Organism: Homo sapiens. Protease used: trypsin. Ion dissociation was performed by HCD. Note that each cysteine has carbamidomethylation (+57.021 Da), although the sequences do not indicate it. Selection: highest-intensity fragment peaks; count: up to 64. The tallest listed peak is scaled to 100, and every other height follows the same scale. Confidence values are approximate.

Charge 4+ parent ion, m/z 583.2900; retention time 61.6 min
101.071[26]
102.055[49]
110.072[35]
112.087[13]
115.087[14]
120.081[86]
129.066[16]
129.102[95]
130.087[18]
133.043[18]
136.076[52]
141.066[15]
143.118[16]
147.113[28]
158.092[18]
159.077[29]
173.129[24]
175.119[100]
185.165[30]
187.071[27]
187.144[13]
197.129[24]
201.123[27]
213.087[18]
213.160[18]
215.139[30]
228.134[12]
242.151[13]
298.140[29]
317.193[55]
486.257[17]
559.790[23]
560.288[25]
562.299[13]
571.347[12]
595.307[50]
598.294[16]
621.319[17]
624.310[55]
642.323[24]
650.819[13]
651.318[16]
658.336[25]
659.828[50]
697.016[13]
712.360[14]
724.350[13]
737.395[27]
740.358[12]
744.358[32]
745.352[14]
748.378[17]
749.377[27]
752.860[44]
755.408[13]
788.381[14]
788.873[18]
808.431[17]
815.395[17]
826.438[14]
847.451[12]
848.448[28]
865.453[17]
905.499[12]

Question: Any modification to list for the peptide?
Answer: Modifications to report: none.

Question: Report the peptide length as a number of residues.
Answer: It contains 21 residues.

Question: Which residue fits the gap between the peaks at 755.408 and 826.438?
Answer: That is a gap of 71.030, so it matches alanine (A) (residue mass 71.037).

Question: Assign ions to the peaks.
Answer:
175.119	y1
120.081	Imm-F
317.193	y3
624.310	b5-H2O
659.828	y12^2
595.307	y11^2
102.055	a1
752.860	y14^2
744.358	y7
215.139	a2
159.077	int(GE-CO)
737.395	b6-H2O
749.377	b13-H2O^2
187.071	int(GE)
101.071	Imm-Q
560.288	y10^2 isotope
642.323	b5
559.790	y10^2
158.092	y1-NH3
808.431	b7-H2O
815.395	y8
486.257	y9^2
865.453	b8-H2O
129.066	int(AG)
651.318	y12-NH3^2
788.381	y15^2
826.438	b7
242.151	int(LQ)
724.350	y13^2
112.087	Imm-R-NH3
650.819	y12-H2O^2
755.408	b6

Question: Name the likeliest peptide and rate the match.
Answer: ELQRDLAGEEAFRAPNTDAAR (99%)

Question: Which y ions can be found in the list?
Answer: y1, y3, y7, y8, y9, y10, y11, y12, y13, y14 and y15.

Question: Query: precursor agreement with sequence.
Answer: The m/z calculates to 583.2925, so the error is -4.4 ppm.

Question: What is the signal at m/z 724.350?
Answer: The ion y13^2 gives the peak at m/z 724.350; it corresponds to the last 13 residues (EEAFRAPNTDAAR), charge 2+.